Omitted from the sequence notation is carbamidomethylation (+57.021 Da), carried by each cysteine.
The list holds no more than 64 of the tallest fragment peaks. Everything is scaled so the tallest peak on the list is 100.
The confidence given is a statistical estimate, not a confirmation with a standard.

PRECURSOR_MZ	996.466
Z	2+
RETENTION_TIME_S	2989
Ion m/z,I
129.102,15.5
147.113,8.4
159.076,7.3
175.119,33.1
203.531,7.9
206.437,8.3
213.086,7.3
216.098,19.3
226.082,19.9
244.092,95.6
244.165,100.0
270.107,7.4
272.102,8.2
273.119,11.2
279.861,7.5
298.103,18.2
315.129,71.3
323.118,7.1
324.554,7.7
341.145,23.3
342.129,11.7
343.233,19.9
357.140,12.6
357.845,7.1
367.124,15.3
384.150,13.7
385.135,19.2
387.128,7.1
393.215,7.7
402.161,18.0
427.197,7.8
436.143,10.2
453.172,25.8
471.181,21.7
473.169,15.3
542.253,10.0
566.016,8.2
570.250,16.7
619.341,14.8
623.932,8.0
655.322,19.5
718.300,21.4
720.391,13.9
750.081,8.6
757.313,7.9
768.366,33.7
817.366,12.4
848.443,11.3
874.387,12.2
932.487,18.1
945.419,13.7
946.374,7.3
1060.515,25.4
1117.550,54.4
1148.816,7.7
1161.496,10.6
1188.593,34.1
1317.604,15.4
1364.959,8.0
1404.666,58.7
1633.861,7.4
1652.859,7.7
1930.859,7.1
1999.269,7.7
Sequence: NEASSVSEAGPDQTFEVPK (confidence 99%)
Modified residues: none; Monoisotopic mass: 1990.9120 Da; Backbone bonds with an ion: 12 of 18; Observed mass: 1990.917 Da
Fragment ions:
y1-H2O	129.10
y1	147.11
int(AS)	159.08
int(PD)	213.09
a2	216.10
b2-H2O	226.08
b2	244.09
y2	244.17
int(GPD)	270.11
b3-NH3	298.10
b3	315.13
int(PDQ)	341.15
y3	343.23
b4-H2O	384.15
b4-NH3	385.14
b4	402.16
b5-H2O	471.18
b6-H2O	570.25
y5	619.34
int(PDQTFE)	718.30
y6	720.39
y7	848.44
y10	1117.55
y11	1188.59
y13	1404.67

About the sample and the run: The biological material was derived from Homo sapiens. Sample details: clinical group: histologically normal; time: adult; material: B cells; extract: basic reversed-phase peptide fractionation; method: basic reversed-phase fractionation, LTQ Orbitrap Elite; fraction: 18. These are HCD spectra.